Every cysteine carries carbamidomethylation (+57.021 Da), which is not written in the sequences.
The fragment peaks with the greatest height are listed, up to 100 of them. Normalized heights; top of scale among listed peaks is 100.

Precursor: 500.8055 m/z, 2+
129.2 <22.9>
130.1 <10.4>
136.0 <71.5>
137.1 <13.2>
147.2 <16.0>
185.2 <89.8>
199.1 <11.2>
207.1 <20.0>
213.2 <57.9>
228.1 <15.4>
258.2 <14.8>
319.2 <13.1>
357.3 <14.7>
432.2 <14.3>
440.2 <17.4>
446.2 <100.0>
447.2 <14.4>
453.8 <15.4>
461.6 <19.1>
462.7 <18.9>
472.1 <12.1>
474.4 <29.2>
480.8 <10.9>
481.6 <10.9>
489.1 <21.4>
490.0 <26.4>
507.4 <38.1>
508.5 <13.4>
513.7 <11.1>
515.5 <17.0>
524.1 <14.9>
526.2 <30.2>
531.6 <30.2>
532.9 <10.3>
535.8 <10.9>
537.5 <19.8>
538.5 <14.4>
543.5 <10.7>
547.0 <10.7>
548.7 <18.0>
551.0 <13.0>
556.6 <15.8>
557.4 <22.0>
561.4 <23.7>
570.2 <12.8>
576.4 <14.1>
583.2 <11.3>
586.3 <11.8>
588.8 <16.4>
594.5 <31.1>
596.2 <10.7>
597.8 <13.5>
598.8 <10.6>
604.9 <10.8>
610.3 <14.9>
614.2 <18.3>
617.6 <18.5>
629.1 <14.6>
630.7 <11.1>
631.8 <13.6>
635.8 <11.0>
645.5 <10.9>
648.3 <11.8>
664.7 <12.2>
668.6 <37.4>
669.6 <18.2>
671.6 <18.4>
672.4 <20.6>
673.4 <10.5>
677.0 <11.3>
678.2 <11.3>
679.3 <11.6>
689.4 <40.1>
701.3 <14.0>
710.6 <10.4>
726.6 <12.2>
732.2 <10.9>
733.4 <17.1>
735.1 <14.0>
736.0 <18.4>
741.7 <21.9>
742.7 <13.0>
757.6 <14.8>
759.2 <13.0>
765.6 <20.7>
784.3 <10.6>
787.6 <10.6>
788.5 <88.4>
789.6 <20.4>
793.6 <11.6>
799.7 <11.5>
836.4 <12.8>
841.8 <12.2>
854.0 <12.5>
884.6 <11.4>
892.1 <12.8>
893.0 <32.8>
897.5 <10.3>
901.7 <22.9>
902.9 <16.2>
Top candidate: VLVQELTAK (99%)
Theoretical neutral mass: 999.5964 Da
Precursor error: +0.0 ppm
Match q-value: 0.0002
Source protein: Histidinol dehydrogenase (hisD, P57201)
Residues the ladder does not order: E5-L6, T7-A8
Annotated peaks:
- 129.2: y1-H2O
- 147.2: y1
- 185.2: a2
- 213.2: b2
- 319.2: y3
- 561.4: y5
- 689.4: y6
- 788.5: y7
- 789.6: y7+i
- 884.6: y8-NH3
- 901.7: y8

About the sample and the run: Sample organism: Buchnera aphidicola str. APS (Acyrthosiphon pisum). Sample details: strain: APS (symbiont of Acyrthosiphon pisum); material: Buchnera cells isolated from pea aphids; host: Acyrthosiphon pisum line LSR1, 4th instar. Digested with trypsin. The measurements were made on Orbitrap Fusion. Fragments were measured at unit resolution, so match them within 0.5 m/z.